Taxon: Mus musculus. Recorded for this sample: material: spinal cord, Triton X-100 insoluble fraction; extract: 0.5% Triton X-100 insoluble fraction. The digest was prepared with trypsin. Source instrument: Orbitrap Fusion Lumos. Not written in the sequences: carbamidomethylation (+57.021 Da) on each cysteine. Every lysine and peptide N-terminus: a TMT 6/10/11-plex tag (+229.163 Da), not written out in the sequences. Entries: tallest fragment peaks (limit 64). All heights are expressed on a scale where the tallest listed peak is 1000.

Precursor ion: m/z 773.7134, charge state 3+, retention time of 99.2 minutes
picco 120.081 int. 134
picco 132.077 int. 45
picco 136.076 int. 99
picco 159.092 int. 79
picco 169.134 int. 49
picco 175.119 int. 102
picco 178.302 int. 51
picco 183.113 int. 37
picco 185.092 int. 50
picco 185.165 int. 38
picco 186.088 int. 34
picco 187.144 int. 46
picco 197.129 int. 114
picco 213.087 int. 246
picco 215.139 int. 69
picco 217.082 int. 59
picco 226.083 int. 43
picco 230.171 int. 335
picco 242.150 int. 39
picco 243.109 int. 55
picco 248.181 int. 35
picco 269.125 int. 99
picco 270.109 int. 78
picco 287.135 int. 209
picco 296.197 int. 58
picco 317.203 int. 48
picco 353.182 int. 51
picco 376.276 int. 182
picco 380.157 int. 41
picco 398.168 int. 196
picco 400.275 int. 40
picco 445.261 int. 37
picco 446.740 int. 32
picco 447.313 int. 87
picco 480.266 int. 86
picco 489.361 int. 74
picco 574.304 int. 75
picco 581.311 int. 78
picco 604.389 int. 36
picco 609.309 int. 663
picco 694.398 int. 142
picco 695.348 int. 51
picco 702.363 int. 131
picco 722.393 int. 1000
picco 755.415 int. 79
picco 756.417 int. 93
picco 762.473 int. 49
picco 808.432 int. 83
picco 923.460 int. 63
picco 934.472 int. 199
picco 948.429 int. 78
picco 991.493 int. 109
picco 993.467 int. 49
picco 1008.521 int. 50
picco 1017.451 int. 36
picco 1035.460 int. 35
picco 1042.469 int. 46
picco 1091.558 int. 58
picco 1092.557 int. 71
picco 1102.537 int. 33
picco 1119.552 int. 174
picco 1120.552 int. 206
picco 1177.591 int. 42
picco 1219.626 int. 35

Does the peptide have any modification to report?
None to report.

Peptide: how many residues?
Its length is 18 residues.

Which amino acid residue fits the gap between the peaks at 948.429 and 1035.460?
The gap is 87.031, which matches serine (S), residue mass 87.032.

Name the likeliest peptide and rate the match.
SQEQMDSFTLDINTAYAR (near certain)

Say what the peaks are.
175.12 y1; 695.35 y6; 808.43 y7; 923.46 y8; 317.20 b1; 445.26 b2; 574.30 b3; 702.36 b4; 948.43 b6; 1035.46 b7; 1017.45 b7-18; 269.13 internal NTA-18; 287.14 internal NTA; 120.08 imm(F); 136.08 imm(Y); 230.17 cleaved tag

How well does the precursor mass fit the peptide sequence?
The calculated value is m/z 773.7090, and the resulting error is +5.7 ppm.

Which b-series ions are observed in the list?
b1, b2, b3, b4, b6 and b7.